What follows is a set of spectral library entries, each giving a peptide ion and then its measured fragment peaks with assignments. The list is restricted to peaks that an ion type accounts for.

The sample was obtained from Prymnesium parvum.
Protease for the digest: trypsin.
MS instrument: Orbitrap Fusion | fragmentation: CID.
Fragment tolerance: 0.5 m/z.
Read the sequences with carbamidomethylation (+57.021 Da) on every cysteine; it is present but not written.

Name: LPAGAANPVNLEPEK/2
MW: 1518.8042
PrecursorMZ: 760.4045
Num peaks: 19
258.09 12 y2-H2O
373.29 100 y3
410.19 23 b5
595.30 71 b7
703.88 56 y14²⁺
711.41 15 y6-H2O
729.63 31 y6
751.35 61 precursor-H2O²⁺
828.33 14 y7
905.32 24 b10
925.54 81 y8
926.48 46 y8 iso1
1039.56 79 y9
1040.51 25 y9 iso1
1110.61 49 y10
1111.43 21 y10 iso1
1147.46 23 b12
1309.76 36 y13
1310.70 15 y13 iso1
Chance of being right: 99%